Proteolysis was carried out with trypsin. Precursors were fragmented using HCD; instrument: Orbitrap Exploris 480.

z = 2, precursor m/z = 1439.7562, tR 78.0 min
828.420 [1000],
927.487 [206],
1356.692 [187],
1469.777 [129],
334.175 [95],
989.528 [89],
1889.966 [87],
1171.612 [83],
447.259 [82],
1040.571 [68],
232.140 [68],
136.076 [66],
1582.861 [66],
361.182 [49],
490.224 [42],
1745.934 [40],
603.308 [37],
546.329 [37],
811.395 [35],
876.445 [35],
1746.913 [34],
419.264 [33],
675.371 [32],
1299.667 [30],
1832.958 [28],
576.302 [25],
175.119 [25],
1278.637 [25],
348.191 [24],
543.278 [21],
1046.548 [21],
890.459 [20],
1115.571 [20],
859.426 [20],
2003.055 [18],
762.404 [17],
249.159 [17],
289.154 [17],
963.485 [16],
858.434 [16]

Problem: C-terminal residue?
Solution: The residue is arginine (R).

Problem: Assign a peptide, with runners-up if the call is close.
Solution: VAYIVESNLGSYILGQMIVPQLEEGR
Confidence in the match: 99%
Next best: none close

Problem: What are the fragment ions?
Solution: 136.076: imm Y, 175.119: y1, 232.140: y2, 334.175: b3, 348.191: AYI internal, 361.182: y3, 419.264: a4, 447.259: b4, 490.224: y4, 546.329: b5, 603.308: y5, 675.371: b6, 762.404: b7, 811.395: y7-NH3, 828.420: y7, 858.434: b8-H2O, 859.426: b8-NH3, 876.445: b8, 927.487: y8, 989.528: b9, 1040.571: y9, 1046.548: b10, 1115.571: b11-H2O, 1171.612: y10, 1278.637: b12-H2O, 1299.667: y11, 1356.692: y12, 1469.777: y13, 1582.861: y14, 1745.934: y15, 1832.958: y16, 1889.966: y17, 2003.055: y18

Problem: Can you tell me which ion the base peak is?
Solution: For m/z 828.420, the assignment is y7: the last 7 residues (PQLEEGR), charge 1+.